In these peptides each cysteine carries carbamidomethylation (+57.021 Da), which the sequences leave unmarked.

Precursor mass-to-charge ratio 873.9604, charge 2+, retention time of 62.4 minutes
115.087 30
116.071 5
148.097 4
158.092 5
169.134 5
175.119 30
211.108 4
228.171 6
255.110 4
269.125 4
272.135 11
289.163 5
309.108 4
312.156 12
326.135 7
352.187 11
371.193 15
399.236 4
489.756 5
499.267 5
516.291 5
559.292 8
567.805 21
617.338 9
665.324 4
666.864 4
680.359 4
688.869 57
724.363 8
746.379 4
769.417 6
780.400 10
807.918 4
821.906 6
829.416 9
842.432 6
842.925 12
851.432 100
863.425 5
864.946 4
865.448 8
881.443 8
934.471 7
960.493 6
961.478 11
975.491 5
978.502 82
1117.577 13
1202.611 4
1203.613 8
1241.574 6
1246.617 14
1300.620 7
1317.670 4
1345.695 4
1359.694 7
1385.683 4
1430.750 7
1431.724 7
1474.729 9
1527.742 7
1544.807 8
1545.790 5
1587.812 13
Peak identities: y1 = 175.12; y2 = 289.16; y4 = 516.29; y5 = 617.34; y6 = 780.40; y7 = 881.44; y8 = 978.50; y8 2+ = 489.76; y9 2+ = 567.81; y11 2+ = 688.87; y12 2+ = 746.38; b3 = 371.19; b6 = 769.42; b11 = 1345.70; y1-NH3 = 158.09; y2-NH3 = 272.14; y4-NH3 = 499.27; y7-H2O = 863.43; y8-H2O = 960.49; y8-NH3 = 961.48; y9-NH3 = 1117.58; y9-NH3 2+ = 559.29; y10-NH3 = 1246.62; y11-NH3 = 1359.69; y11-NH3 2+ = 680.36; y12-NH3 = 1474.73; y13-NH3 = 1587.81; a1 = 115.09; a2 = 228.17; p-H2O 2+ = 864.95; p-NH3 2+ = 865.45; internal IER = 399.24
Candidates:
#1 (me2)-NLDIERPTYTNLNR	fairly high
Elemental formula: C75H123N23O25
Calculated monoisotopic mass: 1745.9060 Da
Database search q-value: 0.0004
Residues the ladder does not order: N1-L2, I4-E5

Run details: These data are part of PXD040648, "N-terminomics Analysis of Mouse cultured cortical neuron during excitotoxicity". This sample is of Mus musculus origin. The study asks which neuronal proteins are proteolytically processed during glutamate-induced excitotoxicity, using N-terminomics (TAILS) on cultured mouse cortical neurons. Untreated neurons and neurons treated with 100 µM glutamate, with or without 20 µM calpeptin, for 30 or 240 min were differentially dimethyl-labelled and combined 1:1, in three biological replicates. These runs appear to be fractions of a calpeptin plus glutamate, 240 min, replicate 3 mix. Sample conditions: strain: C57BL/6; material: primary cortical neurons (embryonic, 7 days in vitro); medium: neurobasal medium with B27; extract: N-terminal peptide enrichment (TAILS); fraction: fraction 1. Peptides were produced with trypsin as the protease. The mass spectrometer used was LTQ Orbitrap, with HCD as the fragmentation method.